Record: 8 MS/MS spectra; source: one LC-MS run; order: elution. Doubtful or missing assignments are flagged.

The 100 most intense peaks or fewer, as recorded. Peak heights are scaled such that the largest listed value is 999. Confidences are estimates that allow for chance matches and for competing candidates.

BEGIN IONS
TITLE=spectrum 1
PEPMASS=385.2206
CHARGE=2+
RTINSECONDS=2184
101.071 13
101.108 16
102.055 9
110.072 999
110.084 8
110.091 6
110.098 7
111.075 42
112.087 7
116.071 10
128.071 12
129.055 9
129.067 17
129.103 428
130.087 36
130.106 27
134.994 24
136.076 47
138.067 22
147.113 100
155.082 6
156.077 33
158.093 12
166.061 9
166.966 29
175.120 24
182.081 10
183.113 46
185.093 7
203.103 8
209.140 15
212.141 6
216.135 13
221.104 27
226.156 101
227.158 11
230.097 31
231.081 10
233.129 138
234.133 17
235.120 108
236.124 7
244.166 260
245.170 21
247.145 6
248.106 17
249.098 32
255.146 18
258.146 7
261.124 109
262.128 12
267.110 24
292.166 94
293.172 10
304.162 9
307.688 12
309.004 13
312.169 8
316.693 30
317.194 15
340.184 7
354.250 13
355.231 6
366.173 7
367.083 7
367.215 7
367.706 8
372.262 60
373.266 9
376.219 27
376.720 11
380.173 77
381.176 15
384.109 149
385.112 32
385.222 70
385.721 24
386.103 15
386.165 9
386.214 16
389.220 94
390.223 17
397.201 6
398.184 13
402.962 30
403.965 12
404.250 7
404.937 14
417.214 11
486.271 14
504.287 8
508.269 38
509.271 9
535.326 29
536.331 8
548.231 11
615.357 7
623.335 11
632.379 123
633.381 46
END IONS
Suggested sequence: not identified

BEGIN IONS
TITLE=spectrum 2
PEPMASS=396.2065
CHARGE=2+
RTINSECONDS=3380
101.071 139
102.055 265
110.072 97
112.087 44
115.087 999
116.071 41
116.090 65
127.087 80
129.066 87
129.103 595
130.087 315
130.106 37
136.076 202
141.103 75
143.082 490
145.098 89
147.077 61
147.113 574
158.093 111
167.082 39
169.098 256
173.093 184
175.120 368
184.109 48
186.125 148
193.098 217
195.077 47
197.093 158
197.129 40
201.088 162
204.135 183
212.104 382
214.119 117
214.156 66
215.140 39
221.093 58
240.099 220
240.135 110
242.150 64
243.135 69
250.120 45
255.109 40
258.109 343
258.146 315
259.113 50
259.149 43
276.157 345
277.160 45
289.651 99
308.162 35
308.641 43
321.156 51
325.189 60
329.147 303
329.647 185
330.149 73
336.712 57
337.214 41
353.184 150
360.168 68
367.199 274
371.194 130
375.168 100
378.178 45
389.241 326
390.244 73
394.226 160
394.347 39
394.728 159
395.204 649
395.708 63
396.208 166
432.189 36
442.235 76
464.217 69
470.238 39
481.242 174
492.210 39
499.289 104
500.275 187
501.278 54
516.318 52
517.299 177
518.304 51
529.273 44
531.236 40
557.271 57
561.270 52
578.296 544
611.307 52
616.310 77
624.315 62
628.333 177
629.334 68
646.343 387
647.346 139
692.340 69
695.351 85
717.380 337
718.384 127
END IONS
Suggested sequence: VNPNYGK
Match confidence: 95%
Modifications: none
Elemental formula: C35H54N10O11
Matched intensity: 26%
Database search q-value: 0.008
Annotation: 129.103: y1-H2O, 130.087: y1-NH3, 130.106: y1-H2O isotope, 136.076: Y immonium, 147.113: y1, 186.125: a2, 197.093: b2-NH3, 204.135: y2, 214.119: b2, 289.651: y5^2, 367.199: y3, 375.168: int PNY, 396.208: prec^2, 432.189: int PNYG, 464.217: y4-NH3, 481.242: y4, 561.270: y5-NH3, 578.296: y5, 692.340: y6

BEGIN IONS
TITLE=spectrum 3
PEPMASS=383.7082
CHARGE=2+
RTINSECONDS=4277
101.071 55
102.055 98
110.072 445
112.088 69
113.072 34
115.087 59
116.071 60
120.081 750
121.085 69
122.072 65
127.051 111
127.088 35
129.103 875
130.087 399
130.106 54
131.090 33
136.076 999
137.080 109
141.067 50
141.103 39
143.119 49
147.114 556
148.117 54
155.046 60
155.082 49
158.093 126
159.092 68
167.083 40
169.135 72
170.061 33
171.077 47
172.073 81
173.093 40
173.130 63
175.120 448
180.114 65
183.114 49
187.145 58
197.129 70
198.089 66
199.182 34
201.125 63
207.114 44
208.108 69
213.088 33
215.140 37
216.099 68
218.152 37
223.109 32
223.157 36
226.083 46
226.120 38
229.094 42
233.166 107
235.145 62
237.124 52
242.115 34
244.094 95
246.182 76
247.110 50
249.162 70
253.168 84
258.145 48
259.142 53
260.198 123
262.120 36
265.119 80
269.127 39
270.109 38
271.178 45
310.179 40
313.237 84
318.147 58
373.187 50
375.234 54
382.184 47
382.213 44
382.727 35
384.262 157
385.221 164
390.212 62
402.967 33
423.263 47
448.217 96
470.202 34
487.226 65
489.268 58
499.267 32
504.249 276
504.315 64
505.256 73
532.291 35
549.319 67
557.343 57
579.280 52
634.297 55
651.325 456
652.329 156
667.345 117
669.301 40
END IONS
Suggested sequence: unidentified

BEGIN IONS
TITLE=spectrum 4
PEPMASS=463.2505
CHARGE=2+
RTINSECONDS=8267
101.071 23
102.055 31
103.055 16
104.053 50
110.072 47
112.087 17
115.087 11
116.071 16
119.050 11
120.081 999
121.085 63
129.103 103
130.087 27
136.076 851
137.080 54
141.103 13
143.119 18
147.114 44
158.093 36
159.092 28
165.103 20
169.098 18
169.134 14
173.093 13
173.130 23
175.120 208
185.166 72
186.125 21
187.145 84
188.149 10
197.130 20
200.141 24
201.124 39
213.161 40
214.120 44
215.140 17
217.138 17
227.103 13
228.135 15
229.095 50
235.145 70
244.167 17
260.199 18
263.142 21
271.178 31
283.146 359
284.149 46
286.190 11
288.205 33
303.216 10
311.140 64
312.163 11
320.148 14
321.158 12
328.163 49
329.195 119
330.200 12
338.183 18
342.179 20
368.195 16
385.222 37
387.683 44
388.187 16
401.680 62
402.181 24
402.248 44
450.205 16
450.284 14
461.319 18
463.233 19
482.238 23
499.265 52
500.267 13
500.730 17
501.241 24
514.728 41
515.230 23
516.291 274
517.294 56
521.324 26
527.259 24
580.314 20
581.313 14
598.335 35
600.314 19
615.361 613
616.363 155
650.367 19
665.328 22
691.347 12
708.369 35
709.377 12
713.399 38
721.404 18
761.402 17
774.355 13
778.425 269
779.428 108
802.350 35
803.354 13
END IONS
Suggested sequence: FYVNNLR
Match confidence: 95%
Modifications: none
Elemental formula: C43H64N12O11
Matched intensity: 73%
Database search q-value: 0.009
Annotation: 112.087: R-NH3 immonium, 120.081: F immonium, 121.085: F immonium isotope, 136.076: Y immonium, 137.080: Y immonium isotope, 158.093: y1-NH3, 175.120: y1, 186.125: int VN-CO, 200.141: int NL-CO, 214.120: int VN, 228.135: int NL, 229.095: int NN, 235.145: int YV-CO, 263.142: int YV, 271.178: y2-NH3, 283.146: a2, 284.149: a2 isotope, 288.205: y2, 311.140: b2, 328.163: int VNN, 342.179: int NNL, 385.222: y3-NH3, 402.248: y3, 499.265: y4-NH3, 500.267: y4-NH3 isotope, 516.291: y4, 517.294: y4 isotope, 598.335: y5-NH3, 615.361: y5, 616.363: y5 isotope, 761.402: y6-NH3, 778.425: y6, 779.428: y6 isotope
Looks chimeric with: VILVGDPGR (2+, m/z 463.28): 213.161: b2, 329.195: y3, 501.241: y5, 600.314: y6, 713.399: y7

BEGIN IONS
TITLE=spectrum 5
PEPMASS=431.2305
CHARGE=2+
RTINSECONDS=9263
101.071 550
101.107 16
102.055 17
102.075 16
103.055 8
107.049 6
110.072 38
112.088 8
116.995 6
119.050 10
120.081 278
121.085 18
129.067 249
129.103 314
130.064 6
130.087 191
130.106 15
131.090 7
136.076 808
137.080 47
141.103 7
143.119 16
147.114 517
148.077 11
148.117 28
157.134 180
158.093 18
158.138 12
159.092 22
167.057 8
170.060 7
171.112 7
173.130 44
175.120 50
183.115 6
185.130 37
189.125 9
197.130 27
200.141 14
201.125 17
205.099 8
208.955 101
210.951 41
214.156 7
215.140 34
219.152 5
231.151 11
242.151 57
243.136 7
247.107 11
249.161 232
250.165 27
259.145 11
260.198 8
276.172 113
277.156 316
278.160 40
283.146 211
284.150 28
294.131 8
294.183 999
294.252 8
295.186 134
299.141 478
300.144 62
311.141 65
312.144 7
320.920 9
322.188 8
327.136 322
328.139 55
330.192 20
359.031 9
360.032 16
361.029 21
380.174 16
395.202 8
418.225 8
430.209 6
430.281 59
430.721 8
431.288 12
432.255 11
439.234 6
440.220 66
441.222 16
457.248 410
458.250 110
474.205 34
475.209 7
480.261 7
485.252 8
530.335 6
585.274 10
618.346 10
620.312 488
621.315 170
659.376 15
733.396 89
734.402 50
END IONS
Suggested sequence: GAIYYFK
Match confidence: 85%
Not ruled out: anything else 15%
Modifications: none
Elemental formula: C44H60N8O10
Matched intensity: 87%
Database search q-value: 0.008
Annotation: 101.071: a2, 101.107: K immonium, 102.075: a2 isotope, 120.081: F immonium, 121.085: F immonium isotope, 129.067: b2, 129.103: y1-H2O, 130.087: y1-NH3, 130.106: y1-H2O isotope, 131.090: y1-NH3 isotope, 136.076: Y immonium, 137.080: Y immonium isotope, 147.114: y1, 148.117: y1 isotope, 157.134: int AI-CO, 158.138: int AI-CO isotope, 185.130: int AI, 214.156: a3, 242.151: b3, 276.172: y2-H2O, 277.156: y2-NH3, 278.160: y2-NH3 isotope, 283.146: int YF-CO, 284.150: int YF-CO isotope, 294.183: y2, 295.186: y2 isotope, 299.141: int YY-CO, 300.144: int YY-CO isotope, 311.141: int YF, 312.144: int YF isotope, 327.136: int YY, 328.139: int YY isotope, 439.234: y3-H2O, 440.220: y3-NH3, 441.222: y3-NH3 isotope, 457.248: y3, 458.250: y3 isotope, 474.205: int YYF, 475.209: int YYF isotope, 620.312: y4, 621.315: y4 isotope, 733.396: y5, 734.402: y5 isotope

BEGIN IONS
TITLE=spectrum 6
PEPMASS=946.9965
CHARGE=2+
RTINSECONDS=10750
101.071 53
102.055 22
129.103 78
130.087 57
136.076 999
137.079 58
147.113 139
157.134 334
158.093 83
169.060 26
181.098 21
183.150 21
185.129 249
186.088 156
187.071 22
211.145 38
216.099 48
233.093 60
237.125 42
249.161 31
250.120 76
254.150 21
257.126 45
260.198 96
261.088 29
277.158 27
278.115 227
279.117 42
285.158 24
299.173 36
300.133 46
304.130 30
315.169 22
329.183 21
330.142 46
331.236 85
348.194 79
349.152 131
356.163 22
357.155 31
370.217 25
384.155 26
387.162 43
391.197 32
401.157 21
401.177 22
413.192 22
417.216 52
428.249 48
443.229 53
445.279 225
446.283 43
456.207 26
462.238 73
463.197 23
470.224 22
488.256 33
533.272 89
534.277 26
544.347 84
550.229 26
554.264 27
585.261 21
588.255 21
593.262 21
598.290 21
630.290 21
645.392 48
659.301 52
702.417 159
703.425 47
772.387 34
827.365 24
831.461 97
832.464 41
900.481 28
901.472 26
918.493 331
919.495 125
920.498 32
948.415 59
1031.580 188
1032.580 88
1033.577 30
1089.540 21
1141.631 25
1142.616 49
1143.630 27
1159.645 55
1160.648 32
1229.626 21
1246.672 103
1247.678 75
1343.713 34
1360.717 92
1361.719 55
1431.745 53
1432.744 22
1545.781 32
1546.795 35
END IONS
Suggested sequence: unknown

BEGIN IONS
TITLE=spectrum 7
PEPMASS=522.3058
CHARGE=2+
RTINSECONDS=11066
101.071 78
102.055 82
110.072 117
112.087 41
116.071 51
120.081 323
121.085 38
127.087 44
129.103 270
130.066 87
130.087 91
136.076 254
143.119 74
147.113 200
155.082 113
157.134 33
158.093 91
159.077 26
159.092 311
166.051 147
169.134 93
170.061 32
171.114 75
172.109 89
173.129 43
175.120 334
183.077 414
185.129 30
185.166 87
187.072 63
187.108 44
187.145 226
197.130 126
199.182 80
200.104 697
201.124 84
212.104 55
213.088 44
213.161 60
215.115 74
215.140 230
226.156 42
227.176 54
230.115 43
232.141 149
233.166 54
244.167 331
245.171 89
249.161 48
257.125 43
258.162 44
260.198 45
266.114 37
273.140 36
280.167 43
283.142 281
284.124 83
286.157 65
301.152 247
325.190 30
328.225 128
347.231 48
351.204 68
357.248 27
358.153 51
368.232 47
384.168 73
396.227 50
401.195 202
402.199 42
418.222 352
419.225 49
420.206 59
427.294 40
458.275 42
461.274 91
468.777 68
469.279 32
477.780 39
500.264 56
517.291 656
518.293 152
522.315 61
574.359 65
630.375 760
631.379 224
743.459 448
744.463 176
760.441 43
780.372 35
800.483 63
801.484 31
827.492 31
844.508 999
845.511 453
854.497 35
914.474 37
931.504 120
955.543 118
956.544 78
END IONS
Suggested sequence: AQTLIVWGR
Match confidence: 99%
Modifications: none
Elemental formula: C48H78N14O12
Matched intensity: 67%
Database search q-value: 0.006
Annotation: 101.071: Q immonium, 112.087: R-NH3 immonium, 158.093: y1-NH3, 159.092: W immonium, 172.109: a2, 175.120: y1, 183.077: b2-NH3, 185.166: int IV-CO, 187.145: int TL-CO, 197.130: int TL-H2O, 199.182: int LI-CO, 200.104: b2, 212.104: int QT-H2O, 213.161: int IV, 215.115: y2-NH3, 215.140: int TL, 227.176: int LI, 230.115: int QT, 232.141: y2, 258.162: int VW-CO, 283.142: b3-H2O, 284.124: b3-NH3, 286.157: int VW, 301.152: b3, 328.225: int TLI, 396.227: b4-H2O, 401.195: y3-NH3, 402.199: y3-NH3 isotope, 418.222: y3, 419.225: y3 isotope, 427.294: int TLIV, 477.780: y8-H2O^2, 500.264: y4-NH3, 517.291: y4, 518.293: y4 isotope, 630.375: y5, 631.379: y5 isotope, 743.459: y6, 744.463: y6 isotope, 844.508: y7, 845.511: y7 isotope, 955.543: y8-NH3, 956.544: y8-NH3 isotope

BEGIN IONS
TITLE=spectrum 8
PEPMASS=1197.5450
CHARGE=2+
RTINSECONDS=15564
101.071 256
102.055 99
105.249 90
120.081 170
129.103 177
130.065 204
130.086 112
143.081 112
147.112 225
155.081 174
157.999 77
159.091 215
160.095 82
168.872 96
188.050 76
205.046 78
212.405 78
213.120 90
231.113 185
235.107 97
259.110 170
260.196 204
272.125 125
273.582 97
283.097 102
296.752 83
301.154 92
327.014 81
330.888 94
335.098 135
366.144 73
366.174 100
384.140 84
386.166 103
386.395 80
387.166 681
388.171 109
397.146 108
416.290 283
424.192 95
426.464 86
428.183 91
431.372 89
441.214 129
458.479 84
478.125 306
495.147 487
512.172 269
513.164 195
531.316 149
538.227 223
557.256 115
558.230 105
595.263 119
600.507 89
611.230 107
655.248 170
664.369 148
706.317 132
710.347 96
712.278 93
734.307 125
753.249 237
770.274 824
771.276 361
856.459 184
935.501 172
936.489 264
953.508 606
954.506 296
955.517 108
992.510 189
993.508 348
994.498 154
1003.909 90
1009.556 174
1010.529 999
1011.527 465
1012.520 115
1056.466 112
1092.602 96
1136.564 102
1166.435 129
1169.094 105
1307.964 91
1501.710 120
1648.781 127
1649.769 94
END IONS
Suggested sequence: not identified

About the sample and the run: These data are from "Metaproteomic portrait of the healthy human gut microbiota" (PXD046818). Sample conditions: organism: human gut metagenome; material: feces; clinical group: healthy. Digestion: trypsin. Setup: orbitrap, HCD.